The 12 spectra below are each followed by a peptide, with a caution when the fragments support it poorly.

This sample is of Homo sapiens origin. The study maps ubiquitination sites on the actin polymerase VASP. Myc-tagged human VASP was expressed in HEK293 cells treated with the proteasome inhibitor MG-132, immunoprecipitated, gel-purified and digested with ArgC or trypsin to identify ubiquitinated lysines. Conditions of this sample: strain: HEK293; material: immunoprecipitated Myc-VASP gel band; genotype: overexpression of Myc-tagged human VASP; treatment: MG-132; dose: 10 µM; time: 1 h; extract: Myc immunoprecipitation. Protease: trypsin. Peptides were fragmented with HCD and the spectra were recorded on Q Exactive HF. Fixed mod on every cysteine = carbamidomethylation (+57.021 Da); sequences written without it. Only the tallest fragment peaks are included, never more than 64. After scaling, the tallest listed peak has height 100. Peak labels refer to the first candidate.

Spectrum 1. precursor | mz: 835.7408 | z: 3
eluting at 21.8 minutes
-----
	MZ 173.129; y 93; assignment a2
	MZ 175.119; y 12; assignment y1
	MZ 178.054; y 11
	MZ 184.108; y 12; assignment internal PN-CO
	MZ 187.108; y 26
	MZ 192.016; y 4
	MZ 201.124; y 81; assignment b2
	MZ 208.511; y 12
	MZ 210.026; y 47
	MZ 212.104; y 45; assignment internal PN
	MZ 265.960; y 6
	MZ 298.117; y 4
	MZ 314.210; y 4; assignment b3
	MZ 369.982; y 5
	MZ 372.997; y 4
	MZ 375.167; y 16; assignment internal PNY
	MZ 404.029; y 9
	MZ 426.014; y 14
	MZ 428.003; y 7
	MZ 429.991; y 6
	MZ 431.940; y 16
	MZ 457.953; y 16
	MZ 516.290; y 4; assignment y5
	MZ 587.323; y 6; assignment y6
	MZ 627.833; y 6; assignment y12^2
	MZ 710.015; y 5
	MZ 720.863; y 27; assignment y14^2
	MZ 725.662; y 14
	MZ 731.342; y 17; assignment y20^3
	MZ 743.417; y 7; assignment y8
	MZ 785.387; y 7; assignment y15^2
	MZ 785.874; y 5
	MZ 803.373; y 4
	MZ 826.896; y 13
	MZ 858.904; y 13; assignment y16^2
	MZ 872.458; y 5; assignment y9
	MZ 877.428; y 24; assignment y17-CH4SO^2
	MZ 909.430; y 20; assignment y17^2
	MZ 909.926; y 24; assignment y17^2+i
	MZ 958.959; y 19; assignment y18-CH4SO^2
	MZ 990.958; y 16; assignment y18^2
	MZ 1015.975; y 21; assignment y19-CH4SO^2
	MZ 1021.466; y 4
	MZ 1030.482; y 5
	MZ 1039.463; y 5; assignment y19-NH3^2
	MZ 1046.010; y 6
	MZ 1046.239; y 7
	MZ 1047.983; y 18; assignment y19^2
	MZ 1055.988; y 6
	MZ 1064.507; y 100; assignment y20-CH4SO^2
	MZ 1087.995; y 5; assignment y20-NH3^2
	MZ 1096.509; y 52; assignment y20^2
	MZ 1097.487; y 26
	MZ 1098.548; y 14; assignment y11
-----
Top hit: SLLPNYTM(ox)EGERPEEGVAGGLNR (0.99)
Modifications: oxidation on M8 | Molecular formula: C105H169N31O38S | Theoretical neutral mass: 2504.1966 Da | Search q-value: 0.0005 | Measured neutral mass: 2504.201 Da | Residues the ladder does not order: S1-L2, G10-E11, P13-E14, G16-V17, G19-N22

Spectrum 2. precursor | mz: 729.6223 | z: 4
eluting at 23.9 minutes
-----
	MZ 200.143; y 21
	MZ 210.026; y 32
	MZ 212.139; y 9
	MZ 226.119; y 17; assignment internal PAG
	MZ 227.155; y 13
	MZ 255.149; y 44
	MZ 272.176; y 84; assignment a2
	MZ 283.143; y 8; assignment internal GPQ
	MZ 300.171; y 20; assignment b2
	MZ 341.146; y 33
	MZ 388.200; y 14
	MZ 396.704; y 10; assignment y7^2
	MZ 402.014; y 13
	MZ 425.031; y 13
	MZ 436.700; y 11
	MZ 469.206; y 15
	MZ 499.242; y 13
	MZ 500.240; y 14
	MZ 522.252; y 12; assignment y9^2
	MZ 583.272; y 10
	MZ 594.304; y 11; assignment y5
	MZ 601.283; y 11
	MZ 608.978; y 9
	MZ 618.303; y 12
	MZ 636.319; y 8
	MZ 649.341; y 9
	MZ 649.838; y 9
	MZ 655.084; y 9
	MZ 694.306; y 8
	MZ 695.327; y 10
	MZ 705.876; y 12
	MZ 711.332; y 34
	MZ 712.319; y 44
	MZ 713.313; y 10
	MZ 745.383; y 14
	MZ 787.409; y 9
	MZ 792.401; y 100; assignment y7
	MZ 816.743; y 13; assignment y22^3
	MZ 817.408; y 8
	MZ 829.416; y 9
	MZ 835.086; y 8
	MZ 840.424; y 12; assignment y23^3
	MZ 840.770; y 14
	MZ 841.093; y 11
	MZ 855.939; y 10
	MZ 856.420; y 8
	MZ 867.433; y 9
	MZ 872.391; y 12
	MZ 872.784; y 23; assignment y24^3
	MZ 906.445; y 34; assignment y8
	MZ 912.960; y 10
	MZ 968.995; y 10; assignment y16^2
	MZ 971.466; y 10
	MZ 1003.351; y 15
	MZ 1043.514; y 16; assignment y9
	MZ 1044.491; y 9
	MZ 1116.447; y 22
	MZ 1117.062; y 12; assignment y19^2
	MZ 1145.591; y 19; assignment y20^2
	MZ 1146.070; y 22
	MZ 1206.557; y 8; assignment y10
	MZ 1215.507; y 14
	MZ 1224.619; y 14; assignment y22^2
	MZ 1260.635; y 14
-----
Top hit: WLPAGTGPQAFSRVQIYHNPTANSFR (0.90)
Modifications: none | Molecular formula: C133H195N39O36 | Theoretical neutral mass: 2914.4627 Da | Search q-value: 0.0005 | Measured neutral mass: 2914.460 Da | Residues the ladder does not order: W1-L2, G5-T6, P8-A10, F11-I16, P20-T21, A22-R26

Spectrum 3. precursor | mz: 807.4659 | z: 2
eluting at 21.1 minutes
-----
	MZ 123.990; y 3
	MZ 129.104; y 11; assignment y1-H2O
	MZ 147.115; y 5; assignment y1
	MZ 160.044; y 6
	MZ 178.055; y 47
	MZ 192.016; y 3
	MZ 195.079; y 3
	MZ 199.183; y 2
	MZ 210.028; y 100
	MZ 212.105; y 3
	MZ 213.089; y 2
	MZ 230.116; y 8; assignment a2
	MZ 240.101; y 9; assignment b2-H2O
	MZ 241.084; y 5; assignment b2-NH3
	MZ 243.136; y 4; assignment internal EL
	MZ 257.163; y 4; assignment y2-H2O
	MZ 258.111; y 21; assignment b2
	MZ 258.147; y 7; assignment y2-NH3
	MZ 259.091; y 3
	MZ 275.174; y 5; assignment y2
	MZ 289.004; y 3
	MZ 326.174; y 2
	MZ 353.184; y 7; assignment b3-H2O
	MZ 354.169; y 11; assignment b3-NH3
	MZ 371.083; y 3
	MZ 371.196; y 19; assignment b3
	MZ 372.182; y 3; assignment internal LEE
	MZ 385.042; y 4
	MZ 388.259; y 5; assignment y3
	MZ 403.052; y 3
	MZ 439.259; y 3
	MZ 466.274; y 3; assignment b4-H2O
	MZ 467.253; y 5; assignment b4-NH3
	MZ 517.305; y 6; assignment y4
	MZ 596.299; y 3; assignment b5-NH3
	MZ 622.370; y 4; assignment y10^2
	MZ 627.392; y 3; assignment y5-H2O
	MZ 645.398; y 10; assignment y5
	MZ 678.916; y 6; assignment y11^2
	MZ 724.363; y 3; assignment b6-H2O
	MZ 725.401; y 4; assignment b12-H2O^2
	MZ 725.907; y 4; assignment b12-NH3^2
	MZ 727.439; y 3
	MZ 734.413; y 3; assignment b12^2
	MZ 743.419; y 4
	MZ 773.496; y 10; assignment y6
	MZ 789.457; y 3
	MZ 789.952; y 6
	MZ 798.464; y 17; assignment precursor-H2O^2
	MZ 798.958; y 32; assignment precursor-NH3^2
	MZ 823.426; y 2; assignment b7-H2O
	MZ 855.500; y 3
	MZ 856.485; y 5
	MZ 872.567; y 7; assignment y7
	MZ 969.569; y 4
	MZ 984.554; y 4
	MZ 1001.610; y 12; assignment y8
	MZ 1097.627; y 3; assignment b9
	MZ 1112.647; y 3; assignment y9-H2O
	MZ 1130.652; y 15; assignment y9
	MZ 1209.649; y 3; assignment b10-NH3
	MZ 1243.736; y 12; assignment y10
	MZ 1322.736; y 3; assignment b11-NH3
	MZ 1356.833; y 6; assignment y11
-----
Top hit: QELLEEVKKELQK (0.90)
Modifications: none | Molecular formula: C71H124N18O24 | Theoretical neutral mass: 1612.9036 Da | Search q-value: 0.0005 | Measured neutral mass: 1612.917 Da | Residues the ladder does not order: Q1-E2

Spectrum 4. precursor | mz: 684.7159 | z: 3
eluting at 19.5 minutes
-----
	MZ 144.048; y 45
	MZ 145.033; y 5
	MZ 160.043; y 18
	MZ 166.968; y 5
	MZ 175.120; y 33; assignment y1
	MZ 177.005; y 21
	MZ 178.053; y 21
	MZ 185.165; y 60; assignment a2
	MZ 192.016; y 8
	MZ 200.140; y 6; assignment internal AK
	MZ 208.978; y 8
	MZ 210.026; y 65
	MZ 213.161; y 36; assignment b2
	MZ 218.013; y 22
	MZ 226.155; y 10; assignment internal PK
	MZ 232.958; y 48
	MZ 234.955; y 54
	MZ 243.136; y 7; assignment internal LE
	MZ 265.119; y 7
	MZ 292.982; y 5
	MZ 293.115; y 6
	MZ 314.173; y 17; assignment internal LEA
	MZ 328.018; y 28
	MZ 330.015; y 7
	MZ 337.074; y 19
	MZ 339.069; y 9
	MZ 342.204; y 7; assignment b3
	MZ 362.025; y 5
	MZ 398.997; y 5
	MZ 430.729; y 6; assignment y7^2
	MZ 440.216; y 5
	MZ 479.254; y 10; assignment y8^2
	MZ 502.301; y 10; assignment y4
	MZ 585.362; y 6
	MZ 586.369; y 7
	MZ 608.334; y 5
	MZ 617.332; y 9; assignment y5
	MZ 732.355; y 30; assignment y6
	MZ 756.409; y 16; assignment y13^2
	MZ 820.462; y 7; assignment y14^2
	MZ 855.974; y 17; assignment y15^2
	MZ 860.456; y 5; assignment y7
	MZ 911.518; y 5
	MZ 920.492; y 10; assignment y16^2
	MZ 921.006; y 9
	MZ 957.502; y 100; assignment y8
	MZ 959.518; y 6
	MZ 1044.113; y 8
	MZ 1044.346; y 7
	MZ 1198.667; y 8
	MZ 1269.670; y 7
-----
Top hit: VLEAKELALQPKDDIVDR (0.99)
Modifications: none | Molecular formula: C90H154N24O30 | Theoretical neutral mass: 2051.1263 Da | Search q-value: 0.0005 | Measured neutral mass: 2051.126 Da | Residues the ladder does not order: V1-L2, E6-Q10, I15-D17

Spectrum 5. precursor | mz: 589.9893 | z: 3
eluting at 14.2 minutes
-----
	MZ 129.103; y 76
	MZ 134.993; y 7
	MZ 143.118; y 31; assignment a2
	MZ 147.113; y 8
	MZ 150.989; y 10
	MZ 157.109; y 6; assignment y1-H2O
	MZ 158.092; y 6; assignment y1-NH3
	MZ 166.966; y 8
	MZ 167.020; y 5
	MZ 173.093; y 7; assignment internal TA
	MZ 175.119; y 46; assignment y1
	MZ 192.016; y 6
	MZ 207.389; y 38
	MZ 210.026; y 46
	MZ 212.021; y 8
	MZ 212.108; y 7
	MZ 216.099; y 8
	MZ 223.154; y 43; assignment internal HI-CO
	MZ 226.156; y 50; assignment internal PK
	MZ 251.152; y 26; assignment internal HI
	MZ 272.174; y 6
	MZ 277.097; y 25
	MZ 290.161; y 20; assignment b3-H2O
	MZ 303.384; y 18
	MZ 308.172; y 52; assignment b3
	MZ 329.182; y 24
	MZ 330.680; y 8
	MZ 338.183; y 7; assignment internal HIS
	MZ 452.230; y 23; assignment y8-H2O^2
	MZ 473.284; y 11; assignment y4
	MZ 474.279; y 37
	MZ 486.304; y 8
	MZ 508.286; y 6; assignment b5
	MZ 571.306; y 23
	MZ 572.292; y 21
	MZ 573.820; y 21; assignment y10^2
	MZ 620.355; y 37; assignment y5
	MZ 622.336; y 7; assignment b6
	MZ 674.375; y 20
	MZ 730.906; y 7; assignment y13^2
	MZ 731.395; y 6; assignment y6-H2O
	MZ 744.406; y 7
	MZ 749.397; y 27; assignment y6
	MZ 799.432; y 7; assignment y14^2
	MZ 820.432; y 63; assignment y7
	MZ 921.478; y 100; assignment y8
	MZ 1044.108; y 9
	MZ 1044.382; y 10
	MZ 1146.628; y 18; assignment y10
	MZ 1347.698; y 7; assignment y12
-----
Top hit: AVHISNPKTAEFQVAR (0.99)
Modifications: none | Molecular formula: C78H126N24O23 | Theoretical neutral mass: 1766.9428 Da | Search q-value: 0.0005 | Measured neutral mass: 1766.946 Da | Residues the ladder does not order: A1-V2, P7-K8, Q13-A15

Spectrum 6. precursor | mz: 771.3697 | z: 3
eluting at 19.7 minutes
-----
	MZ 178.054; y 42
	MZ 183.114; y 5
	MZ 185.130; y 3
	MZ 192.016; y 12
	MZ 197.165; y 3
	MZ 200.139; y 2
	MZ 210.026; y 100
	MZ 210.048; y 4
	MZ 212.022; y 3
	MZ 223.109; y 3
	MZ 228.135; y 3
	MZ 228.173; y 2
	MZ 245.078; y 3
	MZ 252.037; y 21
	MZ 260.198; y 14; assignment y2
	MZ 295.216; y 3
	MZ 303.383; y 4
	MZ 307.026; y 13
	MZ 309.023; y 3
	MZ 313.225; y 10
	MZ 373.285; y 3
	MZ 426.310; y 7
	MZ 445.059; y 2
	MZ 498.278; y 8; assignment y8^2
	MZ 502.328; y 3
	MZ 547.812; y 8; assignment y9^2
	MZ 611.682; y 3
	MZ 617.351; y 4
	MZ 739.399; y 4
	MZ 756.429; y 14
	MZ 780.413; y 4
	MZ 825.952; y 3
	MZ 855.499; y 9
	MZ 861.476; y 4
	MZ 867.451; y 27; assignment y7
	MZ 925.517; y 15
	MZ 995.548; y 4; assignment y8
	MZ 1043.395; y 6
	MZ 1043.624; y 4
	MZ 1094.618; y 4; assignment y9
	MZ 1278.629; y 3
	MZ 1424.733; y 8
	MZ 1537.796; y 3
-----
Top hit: LDDAIEDCTNAVKLDDTYIK (0.60)
Measured neutral mass: 2311.087 Da

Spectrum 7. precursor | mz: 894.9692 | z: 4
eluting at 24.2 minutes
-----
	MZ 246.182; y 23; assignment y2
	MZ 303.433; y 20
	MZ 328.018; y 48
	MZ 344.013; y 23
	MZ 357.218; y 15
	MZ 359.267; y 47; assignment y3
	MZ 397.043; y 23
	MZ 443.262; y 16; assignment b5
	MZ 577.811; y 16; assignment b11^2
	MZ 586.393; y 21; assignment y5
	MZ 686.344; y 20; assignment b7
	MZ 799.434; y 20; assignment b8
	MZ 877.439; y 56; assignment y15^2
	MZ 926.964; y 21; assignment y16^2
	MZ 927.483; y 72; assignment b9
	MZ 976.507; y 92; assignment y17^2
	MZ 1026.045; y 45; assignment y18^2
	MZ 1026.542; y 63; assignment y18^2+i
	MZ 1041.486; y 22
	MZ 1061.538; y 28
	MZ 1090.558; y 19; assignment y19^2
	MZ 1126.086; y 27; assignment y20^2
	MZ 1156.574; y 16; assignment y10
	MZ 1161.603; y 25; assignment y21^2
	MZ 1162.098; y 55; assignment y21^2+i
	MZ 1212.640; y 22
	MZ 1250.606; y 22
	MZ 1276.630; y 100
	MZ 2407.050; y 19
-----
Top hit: GGKTVNELQNLTAAEVVVPRDQTPDENDQVIVK (0.99)
Modifications: none | Molecular formula: C152H254N44O55 | Theoretical neutral mass: 3575.8431 Da | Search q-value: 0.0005 | Measured neutral mass: 3575.848 Da | Residues the ladder does not order: G1-V5, N6-E7, N10-L11, P19-T23, P24-D28, Q29-V30, V32-K33

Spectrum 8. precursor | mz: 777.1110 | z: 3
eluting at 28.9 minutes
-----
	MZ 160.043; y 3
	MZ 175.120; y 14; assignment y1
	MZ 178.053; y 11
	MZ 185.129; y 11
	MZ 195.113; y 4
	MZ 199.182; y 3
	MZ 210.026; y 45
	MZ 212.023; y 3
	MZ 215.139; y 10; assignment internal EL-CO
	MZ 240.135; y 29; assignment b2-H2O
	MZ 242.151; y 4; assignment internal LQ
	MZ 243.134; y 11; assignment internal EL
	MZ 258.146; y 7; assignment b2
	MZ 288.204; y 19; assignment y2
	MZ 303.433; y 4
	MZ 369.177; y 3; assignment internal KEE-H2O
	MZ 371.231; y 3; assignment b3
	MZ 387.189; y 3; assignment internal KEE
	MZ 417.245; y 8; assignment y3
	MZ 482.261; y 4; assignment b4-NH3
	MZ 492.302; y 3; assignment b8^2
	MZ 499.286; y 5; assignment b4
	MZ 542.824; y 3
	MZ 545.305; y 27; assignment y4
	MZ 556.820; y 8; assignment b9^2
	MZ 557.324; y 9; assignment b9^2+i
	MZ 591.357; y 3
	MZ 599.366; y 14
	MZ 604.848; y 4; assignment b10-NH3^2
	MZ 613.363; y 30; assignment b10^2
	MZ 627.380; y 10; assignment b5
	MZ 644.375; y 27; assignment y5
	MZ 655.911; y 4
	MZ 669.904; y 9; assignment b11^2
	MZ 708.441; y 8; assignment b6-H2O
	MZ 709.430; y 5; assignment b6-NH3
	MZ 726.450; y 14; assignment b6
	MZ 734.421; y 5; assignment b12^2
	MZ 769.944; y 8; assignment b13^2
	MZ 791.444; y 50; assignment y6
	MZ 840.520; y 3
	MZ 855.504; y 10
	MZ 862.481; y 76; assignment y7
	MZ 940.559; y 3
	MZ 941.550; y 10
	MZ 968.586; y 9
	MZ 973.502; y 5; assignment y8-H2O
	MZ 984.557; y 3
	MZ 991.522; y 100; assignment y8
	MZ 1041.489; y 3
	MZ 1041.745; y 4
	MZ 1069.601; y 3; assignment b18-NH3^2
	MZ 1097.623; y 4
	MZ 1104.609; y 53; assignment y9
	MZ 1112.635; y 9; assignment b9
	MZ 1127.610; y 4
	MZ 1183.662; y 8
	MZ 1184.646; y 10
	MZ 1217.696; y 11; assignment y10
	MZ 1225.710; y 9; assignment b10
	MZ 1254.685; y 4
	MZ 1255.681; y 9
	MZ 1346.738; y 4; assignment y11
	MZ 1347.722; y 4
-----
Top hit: KELQKVKEEIIEAFVQELR (0.99)
Modifications: none | Molecular formula: C105H177N27O32 | Theoretical neutral mass: 2328.3053 Da | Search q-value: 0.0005 | Measured neutral mass: 2328.311 Da | Residues the ladder does not order: K1-E2, K7-E8

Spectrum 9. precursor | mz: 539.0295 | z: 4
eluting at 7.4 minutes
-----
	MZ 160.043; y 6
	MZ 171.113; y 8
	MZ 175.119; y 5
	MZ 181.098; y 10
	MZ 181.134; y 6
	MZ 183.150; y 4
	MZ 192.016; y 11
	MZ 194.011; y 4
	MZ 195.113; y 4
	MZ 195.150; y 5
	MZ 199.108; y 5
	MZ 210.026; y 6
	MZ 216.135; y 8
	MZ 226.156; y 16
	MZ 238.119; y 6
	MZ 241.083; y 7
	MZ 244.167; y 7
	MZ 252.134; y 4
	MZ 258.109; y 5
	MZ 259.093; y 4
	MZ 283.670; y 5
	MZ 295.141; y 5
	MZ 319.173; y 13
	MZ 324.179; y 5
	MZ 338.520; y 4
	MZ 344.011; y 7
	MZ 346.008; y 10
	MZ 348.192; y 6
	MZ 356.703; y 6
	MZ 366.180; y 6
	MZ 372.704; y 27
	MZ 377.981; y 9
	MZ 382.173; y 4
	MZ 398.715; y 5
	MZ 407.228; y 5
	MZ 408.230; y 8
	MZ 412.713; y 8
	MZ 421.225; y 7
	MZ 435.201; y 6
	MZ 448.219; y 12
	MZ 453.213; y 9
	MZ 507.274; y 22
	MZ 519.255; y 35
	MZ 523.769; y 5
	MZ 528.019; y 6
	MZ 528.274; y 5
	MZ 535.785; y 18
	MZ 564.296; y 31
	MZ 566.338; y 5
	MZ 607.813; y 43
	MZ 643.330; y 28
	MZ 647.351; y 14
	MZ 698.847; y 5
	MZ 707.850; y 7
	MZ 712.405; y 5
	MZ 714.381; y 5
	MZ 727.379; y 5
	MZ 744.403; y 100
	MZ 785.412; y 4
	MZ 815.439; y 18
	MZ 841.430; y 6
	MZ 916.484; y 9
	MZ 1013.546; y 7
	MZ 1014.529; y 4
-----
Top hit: no peptide assigned
Measured neutral mass: 2152.089 Da

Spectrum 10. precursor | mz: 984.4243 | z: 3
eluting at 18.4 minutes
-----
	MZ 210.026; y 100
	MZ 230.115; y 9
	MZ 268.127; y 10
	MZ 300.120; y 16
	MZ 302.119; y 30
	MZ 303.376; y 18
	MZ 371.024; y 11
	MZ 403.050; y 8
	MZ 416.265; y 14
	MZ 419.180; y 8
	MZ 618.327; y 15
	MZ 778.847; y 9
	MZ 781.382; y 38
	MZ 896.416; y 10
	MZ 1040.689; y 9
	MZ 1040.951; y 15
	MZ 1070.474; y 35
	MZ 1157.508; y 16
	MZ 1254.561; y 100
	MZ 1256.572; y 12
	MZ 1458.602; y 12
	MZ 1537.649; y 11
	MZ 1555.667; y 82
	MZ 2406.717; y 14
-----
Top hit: not identified
Measured neutral mass: 2950.251 Da

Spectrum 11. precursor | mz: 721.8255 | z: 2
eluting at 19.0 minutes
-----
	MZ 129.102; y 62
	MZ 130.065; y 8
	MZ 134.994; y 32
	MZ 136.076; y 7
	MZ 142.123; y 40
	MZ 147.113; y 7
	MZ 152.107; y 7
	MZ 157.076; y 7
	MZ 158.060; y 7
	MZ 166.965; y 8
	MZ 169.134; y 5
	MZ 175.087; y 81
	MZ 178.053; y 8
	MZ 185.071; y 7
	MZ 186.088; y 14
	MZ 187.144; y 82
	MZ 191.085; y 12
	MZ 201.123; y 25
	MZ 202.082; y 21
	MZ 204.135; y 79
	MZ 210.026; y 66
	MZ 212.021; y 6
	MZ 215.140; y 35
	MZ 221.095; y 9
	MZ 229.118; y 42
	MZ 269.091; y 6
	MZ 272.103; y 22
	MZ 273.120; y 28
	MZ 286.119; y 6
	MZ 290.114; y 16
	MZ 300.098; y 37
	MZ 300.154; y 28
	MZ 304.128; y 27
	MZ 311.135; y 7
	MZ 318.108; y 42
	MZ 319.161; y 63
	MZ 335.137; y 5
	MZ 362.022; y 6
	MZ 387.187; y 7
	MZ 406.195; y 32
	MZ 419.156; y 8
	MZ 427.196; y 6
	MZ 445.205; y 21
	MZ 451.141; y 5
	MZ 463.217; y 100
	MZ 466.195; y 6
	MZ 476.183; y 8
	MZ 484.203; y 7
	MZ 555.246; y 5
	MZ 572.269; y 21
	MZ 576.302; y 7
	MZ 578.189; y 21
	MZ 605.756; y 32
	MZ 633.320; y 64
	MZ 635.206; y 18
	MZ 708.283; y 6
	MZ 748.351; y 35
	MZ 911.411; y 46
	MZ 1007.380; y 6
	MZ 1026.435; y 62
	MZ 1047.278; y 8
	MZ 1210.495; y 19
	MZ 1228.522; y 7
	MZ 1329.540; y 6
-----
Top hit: unidentified
Measured neutral mass: 1441.636 Da

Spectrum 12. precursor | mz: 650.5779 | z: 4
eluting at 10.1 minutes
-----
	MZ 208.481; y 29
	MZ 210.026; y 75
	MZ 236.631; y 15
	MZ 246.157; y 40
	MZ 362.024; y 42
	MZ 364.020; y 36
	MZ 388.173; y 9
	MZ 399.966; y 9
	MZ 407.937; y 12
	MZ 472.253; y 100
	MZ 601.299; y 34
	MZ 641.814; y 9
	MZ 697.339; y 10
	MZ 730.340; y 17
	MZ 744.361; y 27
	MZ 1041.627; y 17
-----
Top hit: unassigned
Measured neutral mass: 2598.282 Da